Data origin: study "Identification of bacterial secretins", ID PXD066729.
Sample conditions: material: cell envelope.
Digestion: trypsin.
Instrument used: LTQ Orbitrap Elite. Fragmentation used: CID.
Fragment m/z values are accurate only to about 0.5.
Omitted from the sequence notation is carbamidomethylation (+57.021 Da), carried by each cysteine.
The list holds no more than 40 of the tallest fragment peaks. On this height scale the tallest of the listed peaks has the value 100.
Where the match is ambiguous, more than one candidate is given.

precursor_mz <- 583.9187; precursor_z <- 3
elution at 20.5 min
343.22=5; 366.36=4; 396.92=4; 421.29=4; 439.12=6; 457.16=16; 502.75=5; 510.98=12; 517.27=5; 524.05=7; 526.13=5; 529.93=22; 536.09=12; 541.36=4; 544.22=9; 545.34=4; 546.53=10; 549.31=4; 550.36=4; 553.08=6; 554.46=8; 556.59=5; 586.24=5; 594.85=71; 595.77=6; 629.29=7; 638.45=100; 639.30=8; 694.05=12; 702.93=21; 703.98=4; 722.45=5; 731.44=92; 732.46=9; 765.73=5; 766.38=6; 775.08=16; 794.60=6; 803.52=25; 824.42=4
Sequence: GSGSGQ[+0.9840]SPSSGQ[+0.9840]HGTGFGR
Match probability: 85%
Other candidates: another sequence or form (15%)
Chemical formula: C69H104N24O30
Calculated monoisotopic mass: 1748.7350 Da
Explained intensity: 69%
Backbone bonds with an ion: 7 of 18
Source protein: Hornerin (HRNR, Q86YZ3)
Residues: 430-448
Measured neutral mass: 1748.734 Da
Order not fixed by the main ion series: G1-S2, S4-G5, S10-R19
Interpreted peaks:
m/z 457.16: b6-H2O
m/z 502.75: y10++
m/z 536.09: y17+++
m/z 544.22: b7-H2O
m/z 546.53: y11++
m/z 594.85: y12++
m/z 638.45: y13++
m/z 694.05: y14-H2O++
m/z 702.93: y14++
m/z 731.44: y7 or y15++
m/z 775.08: y16++
m/z 803.52: y17++